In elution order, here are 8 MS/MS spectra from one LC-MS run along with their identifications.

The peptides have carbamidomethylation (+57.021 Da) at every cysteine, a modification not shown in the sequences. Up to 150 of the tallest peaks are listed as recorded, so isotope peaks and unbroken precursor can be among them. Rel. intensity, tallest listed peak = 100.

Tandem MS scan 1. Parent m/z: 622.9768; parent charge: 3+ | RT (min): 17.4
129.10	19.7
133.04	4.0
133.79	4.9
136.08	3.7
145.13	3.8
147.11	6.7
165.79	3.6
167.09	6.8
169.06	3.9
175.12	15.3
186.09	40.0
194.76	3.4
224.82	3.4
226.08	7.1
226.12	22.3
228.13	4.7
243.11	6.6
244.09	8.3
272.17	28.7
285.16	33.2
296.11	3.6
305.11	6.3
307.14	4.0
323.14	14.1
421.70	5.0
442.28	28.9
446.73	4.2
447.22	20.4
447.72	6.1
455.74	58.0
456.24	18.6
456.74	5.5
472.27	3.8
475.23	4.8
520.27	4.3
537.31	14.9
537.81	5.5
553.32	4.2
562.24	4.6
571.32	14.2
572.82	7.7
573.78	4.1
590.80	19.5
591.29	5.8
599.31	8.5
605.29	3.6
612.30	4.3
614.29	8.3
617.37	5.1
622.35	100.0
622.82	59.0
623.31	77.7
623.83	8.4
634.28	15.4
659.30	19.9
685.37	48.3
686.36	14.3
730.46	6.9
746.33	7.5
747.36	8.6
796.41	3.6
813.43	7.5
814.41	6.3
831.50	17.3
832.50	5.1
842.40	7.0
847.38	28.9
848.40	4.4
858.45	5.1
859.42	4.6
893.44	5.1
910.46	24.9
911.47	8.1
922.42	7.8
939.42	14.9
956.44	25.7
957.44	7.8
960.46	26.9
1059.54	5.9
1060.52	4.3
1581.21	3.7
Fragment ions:
ion	m/z
y1	175.12
b2-H2O	226.12
int. QV	228.13
int. QN	243.11
int. DQ	244.09
y2	272.17
b7^2+	421.70
y4	442.28
y8-H2O^2+	446.73
y8-NH3^2+	447.22
y8-NH3^2+ isotope	447.72
y8^2+	455.74
y8^2+ isotope	456.24
y8^2+ 2nd isotope	456.74
y5-H2O	553.32
y5	571.32
b5	599.31
y6	685.37
y6 isotope	686.36
y7-NH3	796.41
y7	813.43
a7	814.41
b7	842.40
y8-NH3	893.44
y8	910.46
y8 isotope	911.47
b8-NH3	939.42
b8	956.44
b8 isotope	957.44
Peptide call: KDQVQNENPQNEGIPR picked at isotope +1
Reliability: confident

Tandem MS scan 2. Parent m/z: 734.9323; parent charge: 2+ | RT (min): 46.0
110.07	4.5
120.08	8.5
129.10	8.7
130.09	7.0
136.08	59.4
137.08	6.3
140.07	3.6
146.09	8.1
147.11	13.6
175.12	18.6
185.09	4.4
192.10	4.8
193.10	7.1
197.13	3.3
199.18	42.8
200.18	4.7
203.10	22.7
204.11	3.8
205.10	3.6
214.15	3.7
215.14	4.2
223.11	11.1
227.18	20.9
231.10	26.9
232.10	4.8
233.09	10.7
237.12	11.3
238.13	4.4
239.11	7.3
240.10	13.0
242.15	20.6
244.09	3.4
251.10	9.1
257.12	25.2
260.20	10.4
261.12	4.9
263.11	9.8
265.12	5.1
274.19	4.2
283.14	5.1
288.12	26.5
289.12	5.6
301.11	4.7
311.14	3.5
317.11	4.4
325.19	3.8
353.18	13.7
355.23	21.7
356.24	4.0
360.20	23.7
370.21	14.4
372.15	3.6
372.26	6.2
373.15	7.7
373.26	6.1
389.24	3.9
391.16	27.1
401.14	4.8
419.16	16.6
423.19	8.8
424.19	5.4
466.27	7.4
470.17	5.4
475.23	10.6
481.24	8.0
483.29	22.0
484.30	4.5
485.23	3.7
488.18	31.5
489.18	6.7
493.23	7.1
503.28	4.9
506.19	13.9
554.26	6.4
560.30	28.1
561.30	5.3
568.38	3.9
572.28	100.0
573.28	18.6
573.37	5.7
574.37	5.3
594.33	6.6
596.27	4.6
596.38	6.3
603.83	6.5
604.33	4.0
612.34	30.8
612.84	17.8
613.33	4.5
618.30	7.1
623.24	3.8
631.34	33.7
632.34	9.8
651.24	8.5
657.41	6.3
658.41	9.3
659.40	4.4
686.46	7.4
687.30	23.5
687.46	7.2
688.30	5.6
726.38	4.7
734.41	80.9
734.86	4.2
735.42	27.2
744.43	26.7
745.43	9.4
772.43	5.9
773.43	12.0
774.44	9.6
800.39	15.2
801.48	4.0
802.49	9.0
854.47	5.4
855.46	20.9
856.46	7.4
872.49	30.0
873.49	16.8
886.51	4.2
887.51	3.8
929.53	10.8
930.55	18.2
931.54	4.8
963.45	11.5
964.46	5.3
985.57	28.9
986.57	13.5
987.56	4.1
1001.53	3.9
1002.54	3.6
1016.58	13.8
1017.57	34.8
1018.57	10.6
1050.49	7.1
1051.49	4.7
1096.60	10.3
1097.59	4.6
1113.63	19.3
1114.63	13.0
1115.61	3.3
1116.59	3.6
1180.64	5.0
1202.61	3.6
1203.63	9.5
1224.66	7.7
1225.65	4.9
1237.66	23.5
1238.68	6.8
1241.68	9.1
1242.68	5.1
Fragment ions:
ion	m/z
y1-H2O	129.10
y1-NH3	130.09
y1	147.11
a2	199.18
a2 isotope	200.18
b2	227.18
int. LAG	242.15
y2	260.20
int. GNE	301.11
b3	355.23
b3 isotope	356.24
int. LQQ	370.21
int. AGNE	372.15
y3	389.24
b4-NH3	466.27
b4	483.29
b4 isotope	484.30
y4	503.28
y5	560.30
y5 isotope	561.30
a5	568.38
b5	596.38
y11-H2O^2+	612.34
y11-H2O^2+ isotope	612.84
y6-H2O	613.33
y6	631.34
y6 isotope	632.34
y7	744.43
y7 isotope	745.43
y8-H2O	854.47
y8-NH3	855.46
y8-NH3 isotope	856.46
y8	872.49
y8 isotope	873.49
y9	985.57
y9 isotope	986.57
y9 2nd isotope	987.56
y10-NH3	1096.60
y10	1113.63
y10 isotope	1114.63
y11-NH3	1224.66
y11	1241.68
y11 isotope	1242.68
Peptide call: LLQQIQLAGNEIK picked at isotope +1
Reliability: confident

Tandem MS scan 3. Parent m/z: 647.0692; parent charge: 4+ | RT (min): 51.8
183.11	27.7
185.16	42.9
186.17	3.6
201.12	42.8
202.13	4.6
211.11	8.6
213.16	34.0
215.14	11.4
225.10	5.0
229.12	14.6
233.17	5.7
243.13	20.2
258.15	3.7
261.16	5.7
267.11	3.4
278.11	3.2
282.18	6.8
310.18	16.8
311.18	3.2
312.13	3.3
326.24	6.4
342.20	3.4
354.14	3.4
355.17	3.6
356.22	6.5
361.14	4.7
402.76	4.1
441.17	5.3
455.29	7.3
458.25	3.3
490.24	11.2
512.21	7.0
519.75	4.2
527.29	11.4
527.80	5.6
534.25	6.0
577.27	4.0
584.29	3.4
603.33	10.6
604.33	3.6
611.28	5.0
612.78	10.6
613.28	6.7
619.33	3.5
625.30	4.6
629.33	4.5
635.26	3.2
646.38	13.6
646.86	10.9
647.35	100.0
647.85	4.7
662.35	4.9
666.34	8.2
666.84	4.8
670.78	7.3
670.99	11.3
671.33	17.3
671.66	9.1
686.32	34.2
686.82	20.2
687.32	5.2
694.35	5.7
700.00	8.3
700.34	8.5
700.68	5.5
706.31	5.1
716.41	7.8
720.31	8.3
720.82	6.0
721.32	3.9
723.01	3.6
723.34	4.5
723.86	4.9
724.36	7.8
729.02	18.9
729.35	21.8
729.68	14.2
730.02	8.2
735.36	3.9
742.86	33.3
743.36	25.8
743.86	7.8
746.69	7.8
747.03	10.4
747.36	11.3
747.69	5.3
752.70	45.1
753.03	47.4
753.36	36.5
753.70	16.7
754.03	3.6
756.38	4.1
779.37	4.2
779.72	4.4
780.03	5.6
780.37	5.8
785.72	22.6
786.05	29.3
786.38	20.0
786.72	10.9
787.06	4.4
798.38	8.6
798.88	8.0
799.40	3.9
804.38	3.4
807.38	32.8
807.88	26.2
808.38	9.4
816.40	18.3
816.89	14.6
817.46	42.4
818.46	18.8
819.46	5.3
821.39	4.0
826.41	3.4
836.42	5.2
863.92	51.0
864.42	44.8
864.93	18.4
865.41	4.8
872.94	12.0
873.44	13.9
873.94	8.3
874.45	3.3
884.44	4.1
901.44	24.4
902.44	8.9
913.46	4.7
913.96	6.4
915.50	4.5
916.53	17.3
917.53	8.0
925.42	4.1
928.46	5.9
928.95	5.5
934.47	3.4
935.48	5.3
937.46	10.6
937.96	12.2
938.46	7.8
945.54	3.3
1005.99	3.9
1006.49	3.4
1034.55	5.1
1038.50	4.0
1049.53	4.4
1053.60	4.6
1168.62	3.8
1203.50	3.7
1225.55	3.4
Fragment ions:
ion	m/z
a2	201.12
a2 isotope	202.13
b2-H2O	211.11
int. TL	215.14
int. SH	225.10
b2	229.12
int. EL	243.13
int. VAS	258.15
int. HE	267.11
b3-H2O	310.18
b3-H2O isotope	311.18
int. SSH	312.13
int. SHE	354.14
int. SSHE	441.17
y3	490.24
y8^2+	527.29
y8^2+ isotope	527.80
y4	603.33
y4 isotope	604.33
y10^2+	666.34
y10^2+ isotope	666.84
y16^3+	670.99
y17^3+	700.00
y17^3+ isotope	700.34
y17^3+ 2nd isotope	700.68
y5	716.41
y11^2+	723.86
y11^2+ isotope	724.36
y18^3+	729.02
y18^3+ isotope	729.35
y18^3+ 2nd isotope	729.68
y18^3+ 3rd isotope	730.02
y19^3+	752.70
y19^3+ isotope	753.03
y19^3+ 2nd isotope	753.36
y19^3+ 3rd isotope	753.70
y12-NH3^2+	779.37
y20^3+	785.72
y20^3+ isotope	786.05
y20^3+ 2nd isotope	786.38
y20^3+ 3rd isotope	786.72
y13-H2O^2+	807.38
y13-H2O^2+ isotope	807.88
y13-H2O^2+ 2nd isotope	808.38
y13^2+	816.40
y13^2+ isotope	816.89
y6	817.46
y6 isotope	818.46
y6 2nd isotope	819.46
b8-H2O	821.39
y14-H2O^2+	863.92
y14-H2O^2+ isotope	864.42
y14-H2O^2+ 2nd isotope	864.93
y14^2+	872.94
y14^2+ isotope	873.44
y14^2+ 2nd isotope	873.94
y14^2+ 3rd isotope	874.45
y7	916.53
y7 isotope	917.53
b17-H2O^2+	925.42
y15-H2O^2+	928.46
y15-H2O^2+ isotope	928.95
b9-H2O	934.47
b9-H2O isotope	935.48
y15^2+	937.46
y15^2+ isotope	937.96
y15^2+ 2nd isotope	938.46
y16^2+	1005.99
y16^2+ isotope	1006.49
b19-H2O^2+	1038.50
y8	1053.60
y9	1168.62
Peptide call: EVVASSHELGQDYDHVTLLWER picked at isotope +2
Reliability: confident

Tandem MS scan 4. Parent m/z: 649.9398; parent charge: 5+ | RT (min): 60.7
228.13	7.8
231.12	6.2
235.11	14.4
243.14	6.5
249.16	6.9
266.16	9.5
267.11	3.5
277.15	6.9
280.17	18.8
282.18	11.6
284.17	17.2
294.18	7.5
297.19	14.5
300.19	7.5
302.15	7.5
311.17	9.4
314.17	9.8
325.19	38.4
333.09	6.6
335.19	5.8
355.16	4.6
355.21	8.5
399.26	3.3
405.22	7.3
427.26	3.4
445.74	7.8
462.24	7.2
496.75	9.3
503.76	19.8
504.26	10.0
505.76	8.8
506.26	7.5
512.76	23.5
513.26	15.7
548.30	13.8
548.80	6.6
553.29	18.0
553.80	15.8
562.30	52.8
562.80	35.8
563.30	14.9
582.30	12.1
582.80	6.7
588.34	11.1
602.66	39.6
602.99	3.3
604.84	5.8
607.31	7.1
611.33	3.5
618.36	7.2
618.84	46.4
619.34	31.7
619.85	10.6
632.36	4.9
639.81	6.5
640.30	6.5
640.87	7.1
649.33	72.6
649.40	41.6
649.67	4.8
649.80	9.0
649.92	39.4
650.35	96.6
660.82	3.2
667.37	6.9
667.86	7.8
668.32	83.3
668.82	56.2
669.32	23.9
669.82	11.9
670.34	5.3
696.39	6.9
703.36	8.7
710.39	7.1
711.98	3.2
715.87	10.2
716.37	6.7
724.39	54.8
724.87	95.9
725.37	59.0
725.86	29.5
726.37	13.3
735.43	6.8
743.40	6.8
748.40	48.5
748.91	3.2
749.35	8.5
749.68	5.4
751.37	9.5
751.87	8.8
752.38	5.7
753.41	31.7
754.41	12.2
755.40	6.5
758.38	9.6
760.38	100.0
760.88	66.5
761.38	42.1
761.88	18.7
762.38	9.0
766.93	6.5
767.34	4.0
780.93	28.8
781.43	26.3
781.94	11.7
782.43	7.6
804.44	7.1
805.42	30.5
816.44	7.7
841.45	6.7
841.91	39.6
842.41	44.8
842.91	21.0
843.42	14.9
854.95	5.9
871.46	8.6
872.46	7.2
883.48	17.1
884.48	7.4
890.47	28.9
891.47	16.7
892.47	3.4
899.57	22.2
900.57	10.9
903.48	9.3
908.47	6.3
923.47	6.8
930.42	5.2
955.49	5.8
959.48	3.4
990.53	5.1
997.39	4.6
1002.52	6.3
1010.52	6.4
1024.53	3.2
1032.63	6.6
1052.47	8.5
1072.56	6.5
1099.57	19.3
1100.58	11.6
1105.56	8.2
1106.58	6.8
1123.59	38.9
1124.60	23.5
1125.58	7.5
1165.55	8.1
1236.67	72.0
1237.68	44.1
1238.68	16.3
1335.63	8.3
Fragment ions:
ion	m/z
int. NI	228.13
int. YA	235.11
int. IY-CO	249.16
y2-H2O	266.16
int. IY	277.15
y2	284.17
int. PVN	311.17
int. LPN	325.19
int. GDC	333.09
y3	355.21
int. YAIG	405.22
y8^2+	445.74
b8^2+	462.24
b9-H2O^2+	503.76
b9-H2O^2+ isotope	504.26
b9^2+	512.76
b9^2+ isotope	513.26
b10-H2O^2+	553.29
b10-H2O^2+ isotope	553.80
b10^2+	562.30
b10^2+ isotope	562.80
b10^2+ 2nd isotope	563.30
y10^2+	582.30
y10^2+ isotope	582.80
b11^2+	618.84
b11^2+ isotope	619.34
b11^2+ 2nd isotope	619.85
y11^2+	639.81
b12^2+	667.37
y12^2+	668.32
y12^2+ isotope	668.82
y12^2+ 2nd isotope	669.32
y12^2+ 3rd isotope	669.82
y6	696.39
b13-NH3^2+	715.87
b13^2+	724.39
y14-H2O^2+	751.37
y14-H2O^2+ isotope	751.87
y14-H2O^2+ 2nd isotope	752.38
y7	753.41
y7 isotope	754.41
y14^2+	760.38
y14^2+ isotope	760.88
y14^2+ 2nd isotope	761.38
y14^2+ 3rd isotope	761.88
b14^2+	780.93
b14^2+ isotope	781.43
b14^2+ 2nd isotope	781.94
b14^2+ 3rd isotope	782.43
y15^2+	841.91
y15^2+ isotope	842.41
y15^2+ 2nd isotope	842.91
y15^2+ 3rd isotope	843.42
y8	890.47
y8 isotope	891.47
y8 2nd isotope	892.47
b8	923.47
b9	1024.53
b10	1123.59
b10 isotope	1124.60
b11	1236.67
b11 isotope	1237.68
b11 2nd isotope	1238.68
y12	1335.63
Peptide call: IPVNSHFQTVLPNIYAIGDCIHGPMLAHK picked at isotope +3
Reliability: confident

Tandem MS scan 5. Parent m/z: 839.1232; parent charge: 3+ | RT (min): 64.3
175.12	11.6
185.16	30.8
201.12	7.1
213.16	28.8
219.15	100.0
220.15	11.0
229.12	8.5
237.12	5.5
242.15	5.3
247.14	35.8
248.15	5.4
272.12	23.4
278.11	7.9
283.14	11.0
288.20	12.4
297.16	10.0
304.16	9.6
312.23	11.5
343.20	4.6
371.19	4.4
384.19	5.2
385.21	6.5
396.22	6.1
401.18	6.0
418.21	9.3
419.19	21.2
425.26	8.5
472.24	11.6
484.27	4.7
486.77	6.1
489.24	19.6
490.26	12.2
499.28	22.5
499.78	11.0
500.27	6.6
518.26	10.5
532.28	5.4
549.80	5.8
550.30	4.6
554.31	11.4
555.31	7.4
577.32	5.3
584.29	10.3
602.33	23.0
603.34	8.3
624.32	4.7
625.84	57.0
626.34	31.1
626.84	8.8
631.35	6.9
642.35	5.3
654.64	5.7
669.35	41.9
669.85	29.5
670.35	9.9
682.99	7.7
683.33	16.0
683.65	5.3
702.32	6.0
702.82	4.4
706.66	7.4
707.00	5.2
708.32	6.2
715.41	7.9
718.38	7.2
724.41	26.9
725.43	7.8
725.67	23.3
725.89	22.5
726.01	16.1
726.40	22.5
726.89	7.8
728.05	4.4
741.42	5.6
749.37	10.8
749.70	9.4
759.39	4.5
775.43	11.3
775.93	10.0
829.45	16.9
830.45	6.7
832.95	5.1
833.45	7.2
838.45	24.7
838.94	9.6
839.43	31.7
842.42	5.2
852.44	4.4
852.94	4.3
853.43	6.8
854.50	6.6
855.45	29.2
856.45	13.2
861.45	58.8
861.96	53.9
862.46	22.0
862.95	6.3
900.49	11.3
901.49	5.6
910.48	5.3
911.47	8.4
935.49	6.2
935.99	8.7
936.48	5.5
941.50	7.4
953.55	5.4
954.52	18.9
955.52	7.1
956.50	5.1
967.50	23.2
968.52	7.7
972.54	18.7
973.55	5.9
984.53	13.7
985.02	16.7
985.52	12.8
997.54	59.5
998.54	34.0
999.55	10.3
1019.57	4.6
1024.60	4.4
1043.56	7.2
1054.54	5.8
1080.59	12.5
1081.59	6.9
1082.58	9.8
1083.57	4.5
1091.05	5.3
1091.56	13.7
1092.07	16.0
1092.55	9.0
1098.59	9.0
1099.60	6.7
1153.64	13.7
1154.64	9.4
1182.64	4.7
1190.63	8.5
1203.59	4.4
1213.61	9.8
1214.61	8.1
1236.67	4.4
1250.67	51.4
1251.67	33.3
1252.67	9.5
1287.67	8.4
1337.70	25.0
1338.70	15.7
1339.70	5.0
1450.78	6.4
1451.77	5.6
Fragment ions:
ion	m/z
y1	175.12
a2	185.16
b2	213.16
int. PAN	283.14
y2	304.16
b3	312.23
int. TPAN	384.19
int. PANL	396.22
y3-NH3	401.18
y3	418.21
y4	489.24
y9-H2O^2+	490.26
y9^2+	499.28
y9^2+ isotope	499.78
y10^2+	549.80
y10^2+ isotope	550.30
y5	602.33
y5 isotope	603.34
b12-NH3^2+	642.35
y6	715.41
y7	829.45
y7 isotope	830.45
parent^3+	838.45
b8	854.50
y8	900.49
y8 isotope	901.49
b9	953.55
b18^2+	956.50
y9	997.54
y9 isotope	998.54
y9 2nd isotope	999.55
b10	1024.60
y10-H2O	1080.59
y10-H2O isotope	1081.59
y10	1098.59
y10 isotope	1099.60
b11	1153.64
b11 isotope	1154.64
y11	1213.61
y11 isotope	1214.61
Peptide call: VIVLDKGEVAEFDTPANLLANER picked at isotope +2
Reliability: fairly confident

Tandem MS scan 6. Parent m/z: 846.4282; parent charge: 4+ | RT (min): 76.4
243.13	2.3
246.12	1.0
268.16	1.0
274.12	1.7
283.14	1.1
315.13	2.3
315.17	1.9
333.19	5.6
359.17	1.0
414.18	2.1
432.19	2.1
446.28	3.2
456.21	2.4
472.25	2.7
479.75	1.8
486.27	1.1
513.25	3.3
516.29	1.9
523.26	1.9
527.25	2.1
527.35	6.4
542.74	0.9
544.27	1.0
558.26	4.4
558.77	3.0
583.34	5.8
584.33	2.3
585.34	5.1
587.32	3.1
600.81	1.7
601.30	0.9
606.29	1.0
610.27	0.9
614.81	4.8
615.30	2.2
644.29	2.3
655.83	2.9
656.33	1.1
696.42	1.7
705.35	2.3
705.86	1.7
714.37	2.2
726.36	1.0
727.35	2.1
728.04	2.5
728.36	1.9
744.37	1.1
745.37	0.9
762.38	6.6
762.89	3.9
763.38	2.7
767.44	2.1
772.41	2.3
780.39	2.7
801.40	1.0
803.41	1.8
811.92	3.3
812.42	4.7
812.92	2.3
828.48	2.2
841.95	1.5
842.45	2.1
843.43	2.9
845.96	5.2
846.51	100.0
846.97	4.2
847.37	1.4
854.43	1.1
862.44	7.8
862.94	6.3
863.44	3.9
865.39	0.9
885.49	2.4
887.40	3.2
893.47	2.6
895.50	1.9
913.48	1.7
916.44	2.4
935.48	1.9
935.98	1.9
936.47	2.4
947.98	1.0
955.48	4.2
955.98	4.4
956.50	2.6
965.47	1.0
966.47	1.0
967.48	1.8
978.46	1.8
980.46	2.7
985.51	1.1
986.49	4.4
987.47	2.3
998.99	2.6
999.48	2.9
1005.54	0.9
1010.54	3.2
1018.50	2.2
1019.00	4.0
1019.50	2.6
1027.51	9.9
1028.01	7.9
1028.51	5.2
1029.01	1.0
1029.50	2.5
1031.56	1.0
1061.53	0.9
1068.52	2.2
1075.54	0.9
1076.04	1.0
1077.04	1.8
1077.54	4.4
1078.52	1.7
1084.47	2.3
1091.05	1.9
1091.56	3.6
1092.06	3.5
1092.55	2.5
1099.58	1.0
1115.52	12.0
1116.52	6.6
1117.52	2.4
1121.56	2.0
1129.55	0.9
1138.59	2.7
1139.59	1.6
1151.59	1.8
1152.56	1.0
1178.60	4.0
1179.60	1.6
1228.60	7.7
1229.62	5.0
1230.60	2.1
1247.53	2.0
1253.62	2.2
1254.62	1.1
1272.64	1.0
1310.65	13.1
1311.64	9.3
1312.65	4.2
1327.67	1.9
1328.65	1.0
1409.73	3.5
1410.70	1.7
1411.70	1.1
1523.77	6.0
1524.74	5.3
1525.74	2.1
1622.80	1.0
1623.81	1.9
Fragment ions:
ion	m/z
int. LE	243.13
int. SW-CO	246.12
int. SW	274.12
b3	315.13
y2	333.19
int. GSWT	432.19
y3	446.28
b10^2+	558.26
b10^2+ isotope	558.77
y4	583.34
b11-NH3^2+	606.29
b11^2+	614.81
b6	644.29
y11^2+	655.83
y11^2+ isotope	656.33
y5	696.42
y12^2+	705.35
b14-H2O^2+	727.35
y13^2+	762.38
y13^2+ isotope	762.89
y6	767.44
y14-NH3^2+	803.41
y14^2+	811.92
y14^2+ isotope	812.42
y15^2+	862.44
y15^2+ isotope	862.94
y15^2+ 2nd isotope	863.44
b8	887.40
y7	895.50
y16^2+	955.48
y16^2+ isotope	955.98
b9	986.49
y17^2+	998.99
y17^2+ isotope	999.48
y8	1010.54
y18-H2O^2+	1018.50
y18-NH3^2+	1019.00
y18-NH3^2+ isotope	1019.50
y18^2+	1027.51
y18^2+ isotope	1028.01
y18^2+ 2nd isotope	1028.51
y19-NH3^2+	1068.52
y19^2+	1077.04
y19^2+ isotope	1077.54
b10	1115.52
b10 isotope	1116.52
b10 2nd isotope	1117.52
y9-NH3	1121.56
y9	1138.59
y9 isotope	1139.59
b11	1228.60
b11 isotope	1229.62
y10	1253.62
y10 isotope	1254.62
y11	1310.65
b12	1327.67
y12	1409.73
y13	1523.77
b28^2+	1524.74
y14	1622.80
y14 isotope	1623.81
Peptide call: AQDSLEKDVELVGSWTVNVGDQDQALHLWK picked at isotope +2
Reliability: confident

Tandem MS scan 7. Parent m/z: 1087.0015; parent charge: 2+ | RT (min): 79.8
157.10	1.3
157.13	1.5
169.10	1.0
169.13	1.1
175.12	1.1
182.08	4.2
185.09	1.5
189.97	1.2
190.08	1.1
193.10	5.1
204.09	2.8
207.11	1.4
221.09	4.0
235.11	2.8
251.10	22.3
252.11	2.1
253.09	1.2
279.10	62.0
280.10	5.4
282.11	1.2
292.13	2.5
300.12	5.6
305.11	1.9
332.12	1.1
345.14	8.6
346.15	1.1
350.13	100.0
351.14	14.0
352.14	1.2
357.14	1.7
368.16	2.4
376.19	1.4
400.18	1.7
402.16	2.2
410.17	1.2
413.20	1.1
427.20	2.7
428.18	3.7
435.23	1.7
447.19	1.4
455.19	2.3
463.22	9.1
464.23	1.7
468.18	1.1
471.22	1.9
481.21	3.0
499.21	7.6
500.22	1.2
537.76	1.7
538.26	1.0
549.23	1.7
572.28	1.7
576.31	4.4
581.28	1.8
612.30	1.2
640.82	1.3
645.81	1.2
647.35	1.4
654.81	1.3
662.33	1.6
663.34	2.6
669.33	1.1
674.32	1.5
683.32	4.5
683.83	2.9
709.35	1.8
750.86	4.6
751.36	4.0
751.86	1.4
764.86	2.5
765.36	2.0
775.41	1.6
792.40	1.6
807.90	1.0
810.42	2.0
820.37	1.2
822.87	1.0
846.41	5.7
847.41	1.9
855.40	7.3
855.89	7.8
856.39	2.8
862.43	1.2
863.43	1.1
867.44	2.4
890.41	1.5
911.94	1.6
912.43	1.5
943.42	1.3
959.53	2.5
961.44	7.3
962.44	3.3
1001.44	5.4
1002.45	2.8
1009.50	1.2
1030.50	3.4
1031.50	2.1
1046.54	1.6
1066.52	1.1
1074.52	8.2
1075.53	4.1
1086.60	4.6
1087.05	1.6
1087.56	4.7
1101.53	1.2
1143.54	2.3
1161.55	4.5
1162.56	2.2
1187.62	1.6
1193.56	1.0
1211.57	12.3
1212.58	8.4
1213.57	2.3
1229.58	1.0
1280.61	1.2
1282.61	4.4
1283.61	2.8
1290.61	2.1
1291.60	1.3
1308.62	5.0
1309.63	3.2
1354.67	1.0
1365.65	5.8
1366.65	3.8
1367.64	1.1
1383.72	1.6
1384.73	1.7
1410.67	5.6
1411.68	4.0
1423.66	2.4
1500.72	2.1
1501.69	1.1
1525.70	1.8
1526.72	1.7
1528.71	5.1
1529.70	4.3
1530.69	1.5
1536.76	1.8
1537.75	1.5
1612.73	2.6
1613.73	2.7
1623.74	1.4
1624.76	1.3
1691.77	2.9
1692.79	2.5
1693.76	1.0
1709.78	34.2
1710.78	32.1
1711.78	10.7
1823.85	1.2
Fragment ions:
ion	m/z
int. PS-CO	157.10
int. AP	169.10
y1	182.08
int. PS	185.09
int. GY-CO	193.10
int. YA-CO	207.11
int. GY	221.09
int. YA	235.11
a2	251.10
a2 isotope	252.11
int. HD	253.09
b2	279.10
b2 isotope	280.10
int. PSD-H2O	282.11
int. SFG	292.13
int. PSD	300.12
b3-H2O	332.12
y2	345.14
y2 isotope	346.15
b3	350.13
b3 isotope	351.14
b3 2nd isotope	352.14
int. FGY	368.16
y3	402.16
int. LPSD	413.20
int. PSDGA	428.18
a4	435.23
int. SFGY	455.19
b4	463.22
b4 isotope	464.23
int. PSDGAA	499.21
int. PSDGAA isotope	500.22
y4	549.23
int. PLHDI	576.31
b13-H2O^2+	645.81
b13^2+	654.81
int. PLHDIS	663.34
y16^2+	855.40
y16^2+ isotope	855.89
y16^2+ 2nd isotope	856.39
y17^2+	911.94
b10-H2O	943.42
b10	961.44
b10 isotope	962.44
y8	1001.44
y8 isotope	1002.45
y10-H2O	1193.56
y10	1211.57
y10 isotope	1212.58
y11	1282.61
y11 isotope	1283.61
b13-H2O	1290.61
b13-H2O isotope	1291.60
b13	1308.62
b13 isotope	1309.63
y13	1410.67
y13 isotope	1411.68
b14	1423.66
y14	1525.70
y14 isotope	1526.72
b15	1536.76
b15 isotope	1537.75
y15	1612.73
y15 isotope	1613.73
y16-H2O	1691.77
y16-H2O isotope	1692.79
y16	1709.78
y16 isotope	1710.78
y16 2nd isotope	1711.78
Peptide call: DYALPSDGAAPLHDISFGYY picked at isotope +1
Reliability: confident

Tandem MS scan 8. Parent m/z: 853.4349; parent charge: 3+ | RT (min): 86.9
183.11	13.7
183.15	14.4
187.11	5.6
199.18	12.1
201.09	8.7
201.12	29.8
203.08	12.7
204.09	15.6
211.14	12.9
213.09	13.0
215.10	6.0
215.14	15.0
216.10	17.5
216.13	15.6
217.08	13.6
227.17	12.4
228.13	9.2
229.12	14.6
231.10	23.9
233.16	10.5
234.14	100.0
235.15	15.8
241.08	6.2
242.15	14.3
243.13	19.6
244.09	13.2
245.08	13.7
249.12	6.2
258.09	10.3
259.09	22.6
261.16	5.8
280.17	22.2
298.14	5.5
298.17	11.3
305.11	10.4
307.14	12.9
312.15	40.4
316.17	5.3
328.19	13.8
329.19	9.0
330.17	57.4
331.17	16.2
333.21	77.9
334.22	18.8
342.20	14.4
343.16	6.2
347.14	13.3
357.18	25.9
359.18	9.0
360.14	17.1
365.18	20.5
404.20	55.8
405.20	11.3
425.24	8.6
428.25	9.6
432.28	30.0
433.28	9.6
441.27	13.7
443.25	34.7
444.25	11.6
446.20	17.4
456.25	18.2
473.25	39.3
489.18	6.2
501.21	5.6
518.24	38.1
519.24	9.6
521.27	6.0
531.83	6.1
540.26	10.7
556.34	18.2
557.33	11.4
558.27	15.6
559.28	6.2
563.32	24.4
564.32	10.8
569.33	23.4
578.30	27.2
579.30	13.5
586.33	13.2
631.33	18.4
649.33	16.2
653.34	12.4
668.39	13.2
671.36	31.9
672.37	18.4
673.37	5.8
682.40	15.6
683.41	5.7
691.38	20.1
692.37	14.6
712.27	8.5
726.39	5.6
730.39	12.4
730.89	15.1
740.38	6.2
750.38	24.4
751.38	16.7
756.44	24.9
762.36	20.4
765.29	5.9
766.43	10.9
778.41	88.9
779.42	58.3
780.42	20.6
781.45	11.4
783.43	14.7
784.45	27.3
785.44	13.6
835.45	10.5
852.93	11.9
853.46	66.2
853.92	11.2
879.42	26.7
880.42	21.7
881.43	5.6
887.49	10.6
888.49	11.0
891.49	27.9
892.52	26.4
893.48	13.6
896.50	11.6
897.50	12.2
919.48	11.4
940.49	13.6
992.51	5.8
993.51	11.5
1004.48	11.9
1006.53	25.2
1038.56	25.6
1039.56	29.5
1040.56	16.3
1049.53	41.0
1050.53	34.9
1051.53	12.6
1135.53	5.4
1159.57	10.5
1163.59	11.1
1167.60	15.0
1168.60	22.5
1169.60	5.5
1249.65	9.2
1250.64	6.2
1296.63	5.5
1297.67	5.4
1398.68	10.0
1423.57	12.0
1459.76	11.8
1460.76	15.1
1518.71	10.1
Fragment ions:
ion	m/z
b2-H2O	183.11
b2	201.12
y2-H2O	216.13
y2	234.14
y2 isotope	235.15
b3-H2O	312.15
b3	330.17
b3 isotope	331.17
y3	333.21
y3 isotope	334.22
int. LLD	342.20
int. SQM	347.14
int. QMV	359.18
int. ETE	360.14
b4-H2O	425.24
y4	432.28
y4 isotope	433.28
b4	443.25
int. SQMV	446.20
int. ETEE	489.18
b5	556.34
y5	563.32
y5 isotope	564.32
b6-H2O	653.34
b6	671.36
b6 isotope	672.37
b6 2nd isotope	673.37
y6	691.38
b7-H2O	766.43
y7	778.41
y7 isotope	779.42
y7 2nd isotope	780.42
b7	784.45
y8	891.49
b9-H2O	940.49
y9	1038.56
y9 isotope	1039.56
y9 2nd isotope	1040.56
y10	1167.60
y10 isotope	1168.60
y10 2nd isotope	1169.60
y11	1296.63
Peptide call: ISELLDLSSAETEEFLSQMVVSK picked at isotope +3
Reliability: confident

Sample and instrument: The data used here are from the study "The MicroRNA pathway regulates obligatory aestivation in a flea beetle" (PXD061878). This one is from Psylliodes chrysocephalus. Sample conditions: material: whole body, adult females (pool of 4). The proteins had been digested by trypsin. Precursors were fragmented using HCD; instrument: Q Exactive.